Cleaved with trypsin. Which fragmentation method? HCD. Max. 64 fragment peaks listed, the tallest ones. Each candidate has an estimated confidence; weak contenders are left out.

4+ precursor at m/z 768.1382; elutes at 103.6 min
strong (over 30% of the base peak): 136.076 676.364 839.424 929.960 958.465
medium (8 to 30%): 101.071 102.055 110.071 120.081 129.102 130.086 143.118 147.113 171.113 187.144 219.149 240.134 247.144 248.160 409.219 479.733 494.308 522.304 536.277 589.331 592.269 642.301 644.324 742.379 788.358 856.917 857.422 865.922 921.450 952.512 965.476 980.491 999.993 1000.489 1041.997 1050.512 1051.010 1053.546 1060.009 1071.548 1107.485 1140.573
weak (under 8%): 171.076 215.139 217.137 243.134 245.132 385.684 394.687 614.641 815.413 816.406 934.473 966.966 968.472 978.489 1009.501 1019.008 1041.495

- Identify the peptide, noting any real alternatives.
  GITHIGYTDLPSRM[Oxidation]ATQASTLYSNNITK 99%

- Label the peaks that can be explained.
  - y1+, 147.113
- y2+, 248.160
- y5+, 589.331
- y6+, 676.364
- y7+, 839.424
- y8+, 952.512
- y9+, 1053.546
- y10+, 1140.573
- y18++, 999.993
- b2+, 171.113
- b4+, 409.219
- b5+, 522.304
- b7+, 742.379
- b9+, 958.465
- b9++, 479.733
- b10+, 1071.548
- b10++, 536.277
- b15++, 815.413
- b16++, 865.922
- b17++, 929.960
- b18++, 965.476
- y1-H2O+, 129.102
- y1-NH3+, 130.086
- b16-H2O++, 856.917
- b16-NH3++, 857.422
- b17-NH3++, 921.450
- b19-NH3++, 1000.489
- b20-H2O++, 1050.512
- b20-NH3++, 1051.010
- a2+, 143.118
- a5+, 494.308
- int(IT-CO), 187.144
- int(IT), 215.139
- imm(Q), 101.071
- imm(H), 110.071
- imm(Y), 136.076

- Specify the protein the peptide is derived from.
  NAD(P) transhydrogenase, mitochondrial (NNT, Q13423), residues 367 to 394.